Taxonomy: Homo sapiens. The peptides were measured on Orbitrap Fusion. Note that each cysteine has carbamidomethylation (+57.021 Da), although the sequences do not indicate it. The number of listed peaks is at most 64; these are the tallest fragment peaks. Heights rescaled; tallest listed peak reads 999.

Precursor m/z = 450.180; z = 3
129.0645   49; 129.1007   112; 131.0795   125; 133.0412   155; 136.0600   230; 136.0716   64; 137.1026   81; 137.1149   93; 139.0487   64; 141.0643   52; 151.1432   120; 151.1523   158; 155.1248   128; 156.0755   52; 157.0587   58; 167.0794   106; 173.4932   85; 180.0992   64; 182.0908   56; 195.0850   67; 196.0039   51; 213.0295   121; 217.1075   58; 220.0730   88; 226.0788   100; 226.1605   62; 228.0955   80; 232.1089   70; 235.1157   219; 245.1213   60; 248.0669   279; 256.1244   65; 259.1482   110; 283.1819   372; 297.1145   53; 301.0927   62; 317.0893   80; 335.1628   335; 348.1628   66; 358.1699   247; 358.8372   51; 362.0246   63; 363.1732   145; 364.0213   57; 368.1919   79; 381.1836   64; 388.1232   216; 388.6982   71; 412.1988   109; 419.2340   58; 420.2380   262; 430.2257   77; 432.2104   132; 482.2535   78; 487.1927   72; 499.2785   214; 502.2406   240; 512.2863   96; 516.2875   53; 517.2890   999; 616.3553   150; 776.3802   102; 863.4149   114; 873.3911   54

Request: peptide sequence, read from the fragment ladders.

For precursor m/z 450.180 and charge 3+: neutral mass 1347.518 Da.

y ions read from the C-terminal end; the starting point is water plus a proton (19.018):
y1 155.1248: +136.1070 = K(+8.01)
y2 226.1605: +71.0357 = A
y3 283.1819: +57.0214 = G
y4 420.2380: +137.0561 = H
y5 517.2890: +97.0510 = P
y6 616.3553: +99.0663 = V
y7 776.3802: +160.0249 = C(+57.02)
y8 863.4149: +87.0347 = S
Delta (MH+ - last y): 485.11 = an open gap

Reading, N- to C-terminus: [485.11]SCVPHGAK[Label:13C(6)15N(2)] (unresolved stretches are given as masses).

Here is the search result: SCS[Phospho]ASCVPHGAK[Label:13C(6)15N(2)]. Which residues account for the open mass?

485.11: SC[Carbamidomethyl]S[Phospho]A, 485.098 by calculation
Calculated mass 1347.519 Da; observed 1347.518 Da.

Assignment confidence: confident
Peak assignments: {"GA internal": 129.0645, "imm C(cam)": 133.0412, "y_1-H2O": 137.1149, "y_1": 155.1248, "HG internal": 195.0850, "a_2": 220.0730, "y_2": 226.1605, "PH internal": 235.1157, "b_2": 248.0669, "y_5^2": 259.1482, "y_3": 283.1819, "b_3-H3PO4": 317.0893, "PHGA internal": 363.1732, "b_4-H3PO4": 388.1232, "y_7^2": 388.6982, "y_4": 420.2380, "y_8^2": 432.2104, "y_10-H3PO4^2": 502.2406, "y_5": 517.2890, "y_6": 616.3553, "y_7": 776.3802, "y_8": 863.4149}